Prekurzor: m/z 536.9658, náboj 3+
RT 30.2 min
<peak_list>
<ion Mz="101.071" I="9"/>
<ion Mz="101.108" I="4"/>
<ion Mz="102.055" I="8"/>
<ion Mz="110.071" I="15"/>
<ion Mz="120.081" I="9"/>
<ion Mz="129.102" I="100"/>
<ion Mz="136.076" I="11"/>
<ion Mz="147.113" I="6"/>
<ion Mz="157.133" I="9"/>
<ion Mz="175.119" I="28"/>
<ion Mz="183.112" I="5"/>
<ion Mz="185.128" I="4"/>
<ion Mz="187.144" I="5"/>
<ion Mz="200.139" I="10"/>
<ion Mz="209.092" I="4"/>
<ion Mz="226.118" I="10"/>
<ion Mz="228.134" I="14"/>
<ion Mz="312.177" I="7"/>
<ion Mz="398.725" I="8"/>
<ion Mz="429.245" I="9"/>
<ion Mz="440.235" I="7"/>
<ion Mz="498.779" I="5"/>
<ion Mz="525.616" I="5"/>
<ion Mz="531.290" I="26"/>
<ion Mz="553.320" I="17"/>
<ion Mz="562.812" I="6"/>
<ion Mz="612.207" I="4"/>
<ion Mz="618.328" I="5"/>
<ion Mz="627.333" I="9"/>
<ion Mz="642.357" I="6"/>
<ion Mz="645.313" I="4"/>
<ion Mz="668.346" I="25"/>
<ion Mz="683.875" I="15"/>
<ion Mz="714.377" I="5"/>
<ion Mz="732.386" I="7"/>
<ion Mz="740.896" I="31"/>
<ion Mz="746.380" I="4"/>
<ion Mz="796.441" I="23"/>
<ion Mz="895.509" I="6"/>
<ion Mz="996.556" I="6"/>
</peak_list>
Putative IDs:
* KNLEQTVKDLQHR (almost certain)
Error: +0.8 ppm | Explained intensity: 62% | Bonds covered: 12 of 12 | Neutral mass: 1607.876 Da
Ion assignments:
* 101.071 = immonium Q
* 101.108 = a1
* 102.055 = immonium E
* 110.071 = immonium H
* 175.119 = y1
* 200.139 = NL-28 internal
* 226.118 = b2-17
* 228.134 = NL internal
* 312.177 = y2
* 398.725 = y6^2+
* 440.235 = y3
* 498.779 = y8^2+
* 531.290 = prec-17^3+
* 553.320 = y4
* 562.812 = y9^2+
* 618.328 = y10-18^2+
* 627.333 = y10^2+
* 668.346 = y5
* 683.875 = y11^2+
* 714.377 = b6
* 732.386 = y12-17^2+
* 740.896 = y12^2+
* 796.441 = y6
* 895.509 = y7
* 996.556 = y8

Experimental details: This one is from Homo sapiens. Proteins were digested with trypsin. Peptides were fragmented with HCD.